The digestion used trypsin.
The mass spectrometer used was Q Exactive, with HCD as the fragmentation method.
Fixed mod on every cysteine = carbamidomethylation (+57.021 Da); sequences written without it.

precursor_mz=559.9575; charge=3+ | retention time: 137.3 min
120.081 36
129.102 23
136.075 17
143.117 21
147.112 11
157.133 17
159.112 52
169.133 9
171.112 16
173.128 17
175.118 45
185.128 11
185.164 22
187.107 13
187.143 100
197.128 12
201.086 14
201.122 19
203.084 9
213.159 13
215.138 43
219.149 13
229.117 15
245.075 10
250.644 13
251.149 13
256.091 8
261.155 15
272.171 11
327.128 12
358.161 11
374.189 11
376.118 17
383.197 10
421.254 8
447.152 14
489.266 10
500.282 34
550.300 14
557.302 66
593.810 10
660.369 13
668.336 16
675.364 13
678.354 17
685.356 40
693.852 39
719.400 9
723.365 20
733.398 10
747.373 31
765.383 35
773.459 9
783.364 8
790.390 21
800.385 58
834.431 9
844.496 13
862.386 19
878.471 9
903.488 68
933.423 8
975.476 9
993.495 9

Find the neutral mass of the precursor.
Using (m/z − 1.00728) × 3, the mass is 1676.851 Da.

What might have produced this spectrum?
IHGLEQSLDQGPLDR
Certainty: firm, 99%

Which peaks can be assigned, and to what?
y1 (175.12), y4^2 (250.64), b2 (251.15), b7-18^2 (374.19), b7^2 (383.20), b4 (421.25), y4 (500.28), b5 (550.30), y5 (557.30), y6-17 (668.34), b6 (678.35), y6 (685.36), b7-18 (747.37), b7 (765.38), y7-17 (783.36), y7 (800.39), b8 (878.47), b9 (993.50)

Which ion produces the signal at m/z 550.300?
At m/z 550.300 the ion is b5, which denotes the first 5 residues (IHGLE), charge 1+.

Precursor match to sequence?
With a calculated m/z of 559.9567, the error comes to +1.5 ppm.